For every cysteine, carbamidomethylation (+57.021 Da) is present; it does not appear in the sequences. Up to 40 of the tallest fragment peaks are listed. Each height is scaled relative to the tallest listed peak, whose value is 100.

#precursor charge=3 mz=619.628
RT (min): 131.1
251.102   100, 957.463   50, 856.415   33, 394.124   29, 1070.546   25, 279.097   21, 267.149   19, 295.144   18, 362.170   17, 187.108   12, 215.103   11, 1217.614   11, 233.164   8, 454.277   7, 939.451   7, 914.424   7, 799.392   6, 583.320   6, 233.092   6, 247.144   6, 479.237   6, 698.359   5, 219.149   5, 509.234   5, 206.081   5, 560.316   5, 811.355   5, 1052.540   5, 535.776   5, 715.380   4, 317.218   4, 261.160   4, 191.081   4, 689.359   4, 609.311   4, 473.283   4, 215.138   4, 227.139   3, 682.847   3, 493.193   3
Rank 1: DYDVFFLTGTDEHGLK
Confidence: confident
Molecular formula: C85H121N19O28
Matched intensity: 88%
Cleavages seen: 11 of 15
Protein: Methionine--tRNA ligase (metG, O67298)
Measured neutral mass: 1855.862 Da
Fragment ions:
251.102   100 a2, 957.463   50 y9, 856.415   33 y8, 394.124   29 b3, 1070.546   25 y10, 279.097   21 b2, 267.149   19 int(FF-CO), 295.144   18 int(FF), 362.170   17 int(DVF), 187.108   12 int(DV-CO), 215.103   11 int(DV), 1217.614   11 y11, 233.164   8 int(FL-CO), 454.277   7 y4, 939.451   7 y9-H2O, 914.424   7 ?, 799.392   6 y7, 583.320   6 y5, 233.092   6 ?, 247.144   6 int(VF), 479.237   6 y9(2+), 698.359   5 ?, 219.149   5 int(VF-CO), 509.234   5 ?, 206.081   5 ?, 560.316   5 ?, 811.355   5 ?, 1052.540   5 y10-H2O, 535.776   5 y10(2+), 715.380   4 ?, 317.218   4 y3, 261.160   4 int(FL), 191.081   4 ?, 689.359   4 ?, 609.311   4 y11(2+), 473.283   4 ?, 215.138   4 int(LT), 227.139   3 ?, 682.847   3 y12(2+), 493.193   3 b4

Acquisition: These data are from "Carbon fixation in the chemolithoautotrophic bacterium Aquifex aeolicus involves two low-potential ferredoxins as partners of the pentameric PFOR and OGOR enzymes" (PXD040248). organism=Aquifex aeolicus. Sample details: strain: VF5; material: cells; medium: SME mineral medium with thiosulfate under H2/CO2; time: late exponential phase; extract: total protein extract (5% SDS), S-Trap digestion. Protease used: trypsin. Run on Q Exactive, fragmented with HCD.